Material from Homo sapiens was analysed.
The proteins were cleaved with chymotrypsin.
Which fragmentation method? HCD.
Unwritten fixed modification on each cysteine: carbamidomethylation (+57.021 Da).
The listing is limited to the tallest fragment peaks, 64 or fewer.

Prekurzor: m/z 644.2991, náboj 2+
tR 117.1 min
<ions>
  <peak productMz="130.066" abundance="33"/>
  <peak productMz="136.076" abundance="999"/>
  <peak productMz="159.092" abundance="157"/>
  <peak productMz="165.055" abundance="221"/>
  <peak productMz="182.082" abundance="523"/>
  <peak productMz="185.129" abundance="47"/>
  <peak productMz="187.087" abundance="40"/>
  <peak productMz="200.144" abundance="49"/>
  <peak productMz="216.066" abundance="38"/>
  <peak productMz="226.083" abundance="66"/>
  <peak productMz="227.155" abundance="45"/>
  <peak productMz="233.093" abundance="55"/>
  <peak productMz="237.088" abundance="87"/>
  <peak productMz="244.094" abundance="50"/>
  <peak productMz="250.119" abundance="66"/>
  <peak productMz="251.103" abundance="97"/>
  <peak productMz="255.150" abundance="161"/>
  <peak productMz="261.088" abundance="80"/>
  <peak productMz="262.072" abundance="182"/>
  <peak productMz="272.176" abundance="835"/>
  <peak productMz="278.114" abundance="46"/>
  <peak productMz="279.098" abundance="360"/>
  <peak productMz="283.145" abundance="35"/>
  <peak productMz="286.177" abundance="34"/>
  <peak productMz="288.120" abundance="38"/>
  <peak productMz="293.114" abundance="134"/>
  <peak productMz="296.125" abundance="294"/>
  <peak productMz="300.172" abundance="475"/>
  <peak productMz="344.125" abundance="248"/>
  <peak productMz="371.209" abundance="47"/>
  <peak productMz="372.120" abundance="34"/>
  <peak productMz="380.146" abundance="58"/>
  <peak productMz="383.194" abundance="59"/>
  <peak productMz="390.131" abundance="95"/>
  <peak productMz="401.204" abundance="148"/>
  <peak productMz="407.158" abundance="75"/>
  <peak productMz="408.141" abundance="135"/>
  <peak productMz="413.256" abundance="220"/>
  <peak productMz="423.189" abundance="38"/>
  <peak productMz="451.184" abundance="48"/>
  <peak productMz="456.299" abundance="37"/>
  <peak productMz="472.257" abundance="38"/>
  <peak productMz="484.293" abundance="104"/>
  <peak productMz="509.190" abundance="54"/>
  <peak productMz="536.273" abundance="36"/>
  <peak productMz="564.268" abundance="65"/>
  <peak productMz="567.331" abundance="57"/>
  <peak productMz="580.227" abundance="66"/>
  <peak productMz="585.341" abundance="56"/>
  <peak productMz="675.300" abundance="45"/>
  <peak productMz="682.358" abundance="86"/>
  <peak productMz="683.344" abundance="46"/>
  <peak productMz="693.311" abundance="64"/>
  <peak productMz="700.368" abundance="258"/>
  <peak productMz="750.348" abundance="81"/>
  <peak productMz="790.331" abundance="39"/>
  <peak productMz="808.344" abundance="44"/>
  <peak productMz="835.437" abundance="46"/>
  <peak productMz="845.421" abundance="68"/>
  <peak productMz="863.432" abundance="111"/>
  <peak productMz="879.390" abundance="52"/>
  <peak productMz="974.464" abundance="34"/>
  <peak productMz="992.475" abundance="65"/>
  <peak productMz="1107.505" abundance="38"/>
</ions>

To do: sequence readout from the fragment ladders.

A neutral mass of 1286.584 Da follows from the precursor at m/z 644.2991 with charge 2+.

b-ion ladder, read starting at the N-terminus, from a single proton (1.007):
b2 300.172: +299.165 = maybe L/I + W; order not shown
b3 413.256: +113.084 = L/I
b4 484.293: +71.037 = A
b5 585.341: +101.048 = T
b6 700.368: +115.027 = D
b7 863.432: +163.064 = Y
b8 992.475: +129.043 = E
Last b -> MH+ - H2O (whole peptide): 277.11 = maybe N + Y; order not shown

Sequence with mass gaps: <299.165>LATDYE<277.11>. L = Leu or Ile.

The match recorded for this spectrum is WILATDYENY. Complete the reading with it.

WI weighs 299.163, for the gap of 299.165.
NY weighs 277.106, for the gap of 277.11.
Peptide mass: 1286.582 Da (calculated).

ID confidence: 0.99
Peak annotations:
m/z 136.076: immonium Y
m/z 159.092: immonium W
m/z 182.082: y1+
m/z 185.129: internal-LA
m/z 226.083: internal-EN-H2O
m/z 244.094: internal-EN
m/z 272.176: a2+
m/z 278.114: y2-H2O+
m/z 279.098: y2-NH3+
m/z 286.177: internal-LAT
m/z 288.120: internal-ATD
m/z 293.114: internal-YE
m/z 296.125: y2+
m/z 300.172: b2+
m/z 380.146: internal-TDY
m/z 401.204: internal-LATD
m/z 407.158: y3-H2O+
m/z 408.141: y3-NH3+
m/z 413.256: b3+
m/z 451.184: internal-ATDY
m/z 456.299: a4+
m/z 484.293: b4+
m/z 509.190: internal-TDYE
m/z 567.331: b5-H2O+
m/z 585.341: b5+
m/z 682.358: b6-H2O+
m/z 700.368: b6+
m/z 835.437: a7+
m/z 845.421: b7-H2O+
m/z 863.432: b7+
m/z 974.464: b8-H2O+
m/z 992.475: b8+